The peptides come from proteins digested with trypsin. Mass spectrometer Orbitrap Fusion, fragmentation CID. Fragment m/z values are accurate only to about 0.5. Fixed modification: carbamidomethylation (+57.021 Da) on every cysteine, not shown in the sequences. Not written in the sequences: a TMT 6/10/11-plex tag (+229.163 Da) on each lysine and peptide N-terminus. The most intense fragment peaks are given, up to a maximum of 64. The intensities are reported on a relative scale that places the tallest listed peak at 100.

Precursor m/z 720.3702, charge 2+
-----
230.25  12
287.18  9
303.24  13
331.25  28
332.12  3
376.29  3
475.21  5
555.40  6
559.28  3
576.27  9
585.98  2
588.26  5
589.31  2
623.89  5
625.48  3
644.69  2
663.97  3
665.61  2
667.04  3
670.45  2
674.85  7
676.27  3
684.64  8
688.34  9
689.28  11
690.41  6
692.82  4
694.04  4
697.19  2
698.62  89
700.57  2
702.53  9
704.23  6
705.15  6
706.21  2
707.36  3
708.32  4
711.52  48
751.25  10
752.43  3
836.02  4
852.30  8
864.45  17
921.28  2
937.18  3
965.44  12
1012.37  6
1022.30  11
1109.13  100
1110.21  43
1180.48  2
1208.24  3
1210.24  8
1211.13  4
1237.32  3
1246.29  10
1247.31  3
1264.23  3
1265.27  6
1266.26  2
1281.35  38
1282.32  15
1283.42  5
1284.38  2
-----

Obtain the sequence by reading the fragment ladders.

For precursor m/z 720.3702 and charge 2+: neutral mass 1438.726 Da.

Stepping through the y ions from the C-terminus, beginning from water plus a proton (19.018):
y? 475.21: +456.19 = a gap (could be K(+229.16) + V, in either order)
y? 576.27: +101.06 = T
y? 689.28: +113.01 = L/I
y? 852.30: +163.02 = Y
y? 1012.37: +160.07 = C(+57.02)
y? 1109.13: +96.76 = P
The gap from the last y ion to the whole peptide (MH+) is 330.60, which corresponds to T with the terminal +229.16

b series (read from the N-terminus; start 1.007, a proton):
b1 331.25: +330.24 = T with the terminal +229.16
b3 588.26: +257.01 = a gap (could be A + W, or C(+57.02) + P, or E + Q, or R + T, in either order)
b4 751.25: +162.99 = Y
b5 864.45: +113.20 = L/I
b6 965.44: +100.99 = T
b7 1022.30: +56.86 = G
From the end of the b ladder to the whole peptide (MH+, less water): 399.42 = a gap, left open

What the steps support is TPCYLTG<399.42>; they leave the rest open. L is written for L/I.

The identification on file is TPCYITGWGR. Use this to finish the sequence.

399.42 Da is WGR, whose residues add up to 399.202.
Whole peptide: calculated 1438.723 Da, measured 1438.726.

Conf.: confident, 99%
Annotated peaks: 475.21 is y4; 576.27 is y5 +T; 689.28 is y6 +I; 852.30 is y7 +Y; 1012.37 is y8 +C; 1109.13 is y9 +P; 555.40 is y9²⁺; 331.25 is b1 +T; 588.26 is b3 +PC; 751.25 is b4 +Y; 864.45 is b5 +I; 965.44 is b6 +T; 1022.30 is b7 +G; 559.28 is y5-NH3; 303.24 is a1; 1180.48 is a8; 711.52 is precursor-H2O²⁺; 589.31 is b3 iso1; 690.41 is y6 iso1; 752.43 is b4 iso1; 1110.21 is y9 iso1